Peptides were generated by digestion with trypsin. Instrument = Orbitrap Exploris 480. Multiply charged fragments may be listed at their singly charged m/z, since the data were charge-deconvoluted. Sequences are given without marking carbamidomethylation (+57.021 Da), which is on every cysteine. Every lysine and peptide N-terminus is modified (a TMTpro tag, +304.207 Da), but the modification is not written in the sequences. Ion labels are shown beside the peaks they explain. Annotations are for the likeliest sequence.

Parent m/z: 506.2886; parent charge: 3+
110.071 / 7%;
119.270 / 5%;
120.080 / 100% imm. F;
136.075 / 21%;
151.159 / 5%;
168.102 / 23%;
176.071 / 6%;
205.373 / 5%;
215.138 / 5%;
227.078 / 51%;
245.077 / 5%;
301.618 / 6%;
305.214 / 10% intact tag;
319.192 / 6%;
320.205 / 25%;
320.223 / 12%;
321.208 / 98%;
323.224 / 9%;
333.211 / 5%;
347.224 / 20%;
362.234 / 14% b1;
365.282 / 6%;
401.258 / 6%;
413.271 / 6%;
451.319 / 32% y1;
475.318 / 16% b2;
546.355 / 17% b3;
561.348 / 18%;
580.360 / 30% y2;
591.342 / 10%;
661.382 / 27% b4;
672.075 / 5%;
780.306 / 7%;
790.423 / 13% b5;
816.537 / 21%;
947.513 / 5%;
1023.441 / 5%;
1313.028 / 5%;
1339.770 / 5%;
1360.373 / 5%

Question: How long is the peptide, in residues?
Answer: 8 residues in total.

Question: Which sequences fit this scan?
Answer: GLADEFEK (high, 99%)

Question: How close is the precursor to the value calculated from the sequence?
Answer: The error is +0.6 ppm relative to the theoretical m/z of 506.2883.

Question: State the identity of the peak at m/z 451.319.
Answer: What appears at m/z 451.319 is y1, namely the last residue (K), charge 1+.

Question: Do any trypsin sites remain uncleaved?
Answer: None were missed.

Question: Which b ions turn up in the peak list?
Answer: b1, b2, b3, b4 and b5.